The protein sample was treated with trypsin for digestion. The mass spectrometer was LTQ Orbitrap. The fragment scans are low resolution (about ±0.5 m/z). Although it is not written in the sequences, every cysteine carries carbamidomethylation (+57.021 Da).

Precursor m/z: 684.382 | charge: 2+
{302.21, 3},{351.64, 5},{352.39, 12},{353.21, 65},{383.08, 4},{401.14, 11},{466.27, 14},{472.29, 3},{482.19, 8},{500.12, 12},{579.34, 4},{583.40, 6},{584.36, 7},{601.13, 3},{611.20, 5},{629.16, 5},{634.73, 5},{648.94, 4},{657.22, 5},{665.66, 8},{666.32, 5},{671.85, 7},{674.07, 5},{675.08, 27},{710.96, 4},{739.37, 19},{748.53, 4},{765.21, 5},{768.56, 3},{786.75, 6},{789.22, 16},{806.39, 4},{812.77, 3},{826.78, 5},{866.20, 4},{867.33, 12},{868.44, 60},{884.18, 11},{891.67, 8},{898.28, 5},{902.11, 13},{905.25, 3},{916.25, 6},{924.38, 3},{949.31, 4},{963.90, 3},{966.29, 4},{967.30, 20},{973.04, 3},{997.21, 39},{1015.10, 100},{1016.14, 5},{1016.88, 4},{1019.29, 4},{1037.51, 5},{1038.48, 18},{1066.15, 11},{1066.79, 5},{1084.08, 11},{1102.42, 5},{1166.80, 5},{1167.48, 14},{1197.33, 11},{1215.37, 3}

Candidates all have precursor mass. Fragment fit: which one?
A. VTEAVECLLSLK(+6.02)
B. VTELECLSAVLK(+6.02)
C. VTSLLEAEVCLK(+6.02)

A; VTEAVECLLSLK(+6.02).

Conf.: secure, 99%
Annotated peaks:
mz,ion
353.21,y3+
383.08,b4-H2O+
401.14,b4+
466.27,y4+
482.19,b5-H2O+
500.12,b5+
579.34,y5+
584.36,y10++
611.20,b6-H2O+
629.16,b6+
634.73,y11++
675.08,precursor-H2O++
739.37,y6+
789.22,b7+
868.44,y7+
967.30,y8+
1038.48,y9+
1102.42,b10+
1167.48,y10+
1215.37,b11+